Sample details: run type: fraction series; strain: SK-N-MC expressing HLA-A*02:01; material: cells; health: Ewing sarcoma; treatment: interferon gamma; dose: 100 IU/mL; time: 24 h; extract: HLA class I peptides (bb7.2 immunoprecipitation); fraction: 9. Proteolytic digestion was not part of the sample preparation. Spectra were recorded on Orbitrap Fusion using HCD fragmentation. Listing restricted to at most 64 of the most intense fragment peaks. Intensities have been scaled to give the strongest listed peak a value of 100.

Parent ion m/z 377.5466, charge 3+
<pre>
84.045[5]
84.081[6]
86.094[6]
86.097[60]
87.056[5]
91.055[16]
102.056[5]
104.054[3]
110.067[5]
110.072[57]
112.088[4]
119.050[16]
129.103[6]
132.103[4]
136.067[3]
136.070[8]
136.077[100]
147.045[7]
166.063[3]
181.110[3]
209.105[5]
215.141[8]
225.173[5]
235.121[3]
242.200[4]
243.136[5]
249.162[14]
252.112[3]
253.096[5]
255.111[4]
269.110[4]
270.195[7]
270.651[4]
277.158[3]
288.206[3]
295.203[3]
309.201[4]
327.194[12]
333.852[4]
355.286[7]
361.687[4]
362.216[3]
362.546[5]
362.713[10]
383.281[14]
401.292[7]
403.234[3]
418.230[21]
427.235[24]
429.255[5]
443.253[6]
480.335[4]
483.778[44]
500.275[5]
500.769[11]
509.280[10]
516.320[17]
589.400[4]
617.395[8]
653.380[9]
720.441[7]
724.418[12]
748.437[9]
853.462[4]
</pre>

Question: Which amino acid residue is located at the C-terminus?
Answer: L/I (leucine or isoleucine).

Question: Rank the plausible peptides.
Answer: RLLPHMHNI [0.99]

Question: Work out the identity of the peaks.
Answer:
ion	m/z
y1	132.103
b2	270.195
b3	383.281
b4	480.335
b5	617.395
b5^2	309.201
b6	748.437
b7^2	443.253
b8^2	500.275
a2	242.200
a3	355.286
a5	589.400
a6	720.441
Imm-L/I	86.097
Imm-N	87.056
Imm-M	104.054
Imm-H	110.072
Imm-R-NH3	112.088

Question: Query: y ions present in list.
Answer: y1.

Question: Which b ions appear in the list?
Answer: b2, b3, b4, b5, b6, b7 and b8.

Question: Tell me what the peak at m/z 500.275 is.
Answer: Peak at m/z 500.275, assigned b8^2: the first 8 residues (RLLPHMHN), charge 2+.

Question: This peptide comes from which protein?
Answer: Transportin-1 (TNPO1, Q92973), residues 257 to 265.